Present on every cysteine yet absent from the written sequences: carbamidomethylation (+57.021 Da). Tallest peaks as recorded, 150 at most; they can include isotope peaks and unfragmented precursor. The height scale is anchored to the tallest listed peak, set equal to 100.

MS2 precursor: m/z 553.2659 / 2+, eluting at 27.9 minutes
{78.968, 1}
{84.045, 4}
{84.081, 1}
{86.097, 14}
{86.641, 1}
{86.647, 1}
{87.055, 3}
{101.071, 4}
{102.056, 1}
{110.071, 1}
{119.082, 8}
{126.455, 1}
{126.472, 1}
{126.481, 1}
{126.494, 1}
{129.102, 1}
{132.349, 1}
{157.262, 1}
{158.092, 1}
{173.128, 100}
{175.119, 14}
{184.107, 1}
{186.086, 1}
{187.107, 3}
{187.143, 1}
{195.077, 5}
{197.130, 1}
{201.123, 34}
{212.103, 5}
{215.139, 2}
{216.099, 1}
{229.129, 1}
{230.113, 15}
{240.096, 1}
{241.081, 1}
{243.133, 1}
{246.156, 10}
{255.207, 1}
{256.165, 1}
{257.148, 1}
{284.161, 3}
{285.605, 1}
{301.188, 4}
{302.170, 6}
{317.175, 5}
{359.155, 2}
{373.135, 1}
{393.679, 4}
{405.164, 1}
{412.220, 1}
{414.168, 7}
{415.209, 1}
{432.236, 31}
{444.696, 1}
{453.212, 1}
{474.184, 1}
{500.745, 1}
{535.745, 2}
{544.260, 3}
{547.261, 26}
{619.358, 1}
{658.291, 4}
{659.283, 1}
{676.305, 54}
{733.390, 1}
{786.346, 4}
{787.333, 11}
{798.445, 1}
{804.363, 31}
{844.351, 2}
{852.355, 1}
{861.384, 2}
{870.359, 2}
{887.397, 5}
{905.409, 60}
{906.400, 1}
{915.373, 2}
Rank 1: SLTQEDWAR (confidence 99%)
Modified residues: none
Chemical formula: C47H72N14O17
Precursor mass error: -2.5 ppm
Backbone bonds with an ion: 7 of 8
Stretches of unproven order: S1-L2
Marked peaks:
- 84.05: immonium E-H2O
- 86.10: immonium L/I
- 101.07: immonium Q
- 102.06: immonium E
- 158.09: y1-NH3
- 173.13: a2
- 175.12: y1
- 187.14: internal LT-CO
- 197.13: internal LT-H2O
- 201.12: b2
- 212.10: internal TQ-H2O
- 215.14: internal LT
- 229.13: y2-NH3
- 230.11: internal TQ
- 246.16: y2
- 284.16: b3-H2O
- 302.17: b3
- 359.16: internal TQE
- 373.14: internal QED
- 393.68: y6-H2O^2
- 412.22: b4-H2O
- 415.21: y3-NH3
- 432.24: y3
- 444.70: y7-NH3^2
- 453.21: y7^2
- 474.18: internal TQED
- 500.75: y8-H2O^2
- 544.26: precursor-H2O^2
- 547.26: y4
- 658.29: y5-H2O
- 659.28: y5-NH3
- 676.31: y5
- 786.35: y6-H2O
- 787.33: y6-NH3
- 804.36: y6
- 887.40: y7-H2O
- 905.41: y7

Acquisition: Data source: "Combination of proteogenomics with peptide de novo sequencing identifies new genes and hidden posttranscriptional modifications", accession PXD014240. The sample material stems from Sordaria macrospora. Sample conditions: strain: R19027 (wild type); genotype: wild type; genome: PRJNA391581; material: mycelium; time: 7 days; medium: BMM liquid medium; method: trypsin digestion, pH 8. Enzyme used for proteolysis: trypsin.